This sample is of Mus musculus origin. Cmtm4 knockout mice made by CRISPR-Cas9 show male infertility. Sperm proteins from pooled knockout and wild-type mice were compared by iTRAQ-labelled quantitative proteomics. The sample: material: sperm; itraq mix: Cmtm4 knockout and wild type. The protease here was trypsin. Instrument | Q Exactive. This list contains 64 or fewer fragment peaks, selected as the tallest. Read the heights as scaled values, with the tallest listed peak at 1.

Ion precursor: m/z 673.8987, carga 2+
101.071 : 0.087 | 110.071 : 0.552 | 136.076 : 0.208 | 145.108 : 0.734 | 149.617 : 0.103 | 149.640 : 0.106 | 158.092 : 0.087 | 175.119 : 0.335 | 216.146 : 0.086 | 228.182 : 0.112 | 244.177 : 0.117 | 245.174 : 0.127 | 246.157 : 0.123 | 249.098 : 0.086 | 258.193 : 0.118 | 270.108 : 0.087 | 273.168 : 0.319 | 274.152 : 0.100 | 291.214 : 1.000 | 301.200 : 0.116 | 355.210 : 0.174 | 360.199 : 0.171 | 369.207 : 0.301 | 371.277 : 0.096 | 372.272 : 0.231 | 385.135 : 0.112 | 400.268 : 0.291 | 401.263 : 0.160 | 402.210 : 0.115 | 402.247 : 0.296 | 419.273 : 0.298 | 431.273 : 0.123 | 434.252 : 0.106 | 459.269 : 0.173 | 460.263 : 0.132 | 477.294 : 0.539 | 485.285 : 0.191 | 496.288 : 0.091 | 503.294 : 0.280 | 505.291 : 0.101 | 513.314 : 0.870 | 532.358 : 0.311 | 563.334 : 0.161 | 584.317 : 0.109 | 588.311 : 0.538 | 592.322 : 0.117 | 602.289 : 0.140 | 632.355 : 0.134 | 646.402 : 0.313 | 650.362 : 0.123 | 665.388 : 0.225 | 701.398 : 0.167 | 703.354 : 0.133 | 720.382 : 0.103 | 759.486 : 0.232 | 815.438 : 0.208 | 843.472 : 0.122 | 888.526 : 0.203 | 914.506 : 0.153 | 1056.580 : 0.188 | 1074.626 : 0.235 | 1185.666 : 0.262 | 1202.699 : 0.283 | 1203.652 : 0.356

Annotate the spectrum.
101.07: Q immonium, 145.11: whole tag, 245.17: a1, 273.17: b1, 291.21: y1, 360.20: b2, 401.26: y2-H2O, 402.25: y2-NH3, 419.27: y2, 431.27: a3, 459.27: b3, 532.36: y3, 588.31: b4, 646.40: y4, 665.39: precursor-NH3 2+, 701.40: b5, 759.49: y5, 815.44: b6, 888.53: y6, 1056.58: b8, 1074.63: y8

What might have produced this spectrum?
[iTRAQ4plex]-QSVEINLQK[iTRAQ4plex]
Reliability: high

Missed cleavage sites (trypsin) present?
Count: 0.

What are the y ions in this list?
y1, y2, y3, y4, y5, y6 and y8.

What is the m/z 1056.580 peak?
The peak at m/z 1056.580 is assigned to b8, which represents the first 8 residues (QSVEINLQ), charge 1+.

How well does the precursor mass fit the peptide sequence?
Theoretical m/z = 673.8977, thus error = +1.4 ppm.